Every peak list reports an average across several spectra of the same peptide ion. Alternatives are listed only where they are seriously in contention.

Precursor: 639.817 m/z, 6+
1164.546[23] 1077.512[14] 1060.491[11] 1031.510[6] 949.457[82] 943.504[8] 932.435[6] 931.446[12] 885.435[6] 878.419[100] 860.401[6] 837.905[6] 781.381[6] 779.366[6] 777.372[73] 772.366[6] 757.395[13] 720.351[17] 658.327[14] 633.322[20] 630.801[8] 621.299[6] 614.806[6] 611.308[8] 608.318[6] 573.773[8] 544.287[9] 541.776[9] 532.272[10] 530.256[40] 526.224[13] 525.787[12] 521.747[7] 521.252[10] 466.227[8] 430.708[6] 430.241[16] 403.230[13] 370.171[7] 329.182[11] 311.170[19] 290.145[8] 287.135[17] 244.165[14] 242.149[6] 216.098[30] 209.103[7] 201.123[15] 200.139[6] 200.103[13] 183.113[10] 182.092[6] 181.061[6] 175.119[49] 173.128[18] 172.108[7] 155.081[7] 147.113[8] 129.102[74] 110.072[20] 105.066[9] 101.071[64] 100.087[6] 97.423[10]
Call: VGGDNGRVSAVLMEQGQM(+15.99)IWQQRISQATGSTEIDR - tentative, 60%; alternatively VGGDNGRVSAVLM(+15.99)EQGQMIWQQRISQATGSTEIDR - speculative, 30%
The site of the modification is ambiguous.
Taxon: Escherichia coli
Assigned peaks (first sequence): 175.119 -> y1+, 290.145 -> y2+, 403.230 -> y3+, 532.272 -> y4+, 633.322 -> y5+, 720.351 -> y6+, 777.372 -> y7+, 878.419 -> y8+, 949.457 -> y9+, 1077.512 -> y10+, 1164.546 -> y11+, 430.708 -> y8-H2O++, 931.446 -> y9-H2O+, 932.435 -> y9-NH3+, 466.227 -> y9-H2O++, 1060.491 -> y10-NH3+, 530.256 -> y10-H2O++, 573.773 -> y11-H2O++, 630.801 -> y12-NH3++, 129.102 -> a2+, 172.108 -> int QA-CO, 173.128 -> int IS-CO, 183.113 -> int IS-H2O, 200.103 -> int QA, 201.123 -> int IS, 216.098 -> int SQ, 287.135 -> int SQA, 311.170 -> int ISQ-H2O, 329.182 -> int ISQ, 101.071 -> imm Q

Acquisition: Taxon: Escherichia coli. Fragmentation method: HCD.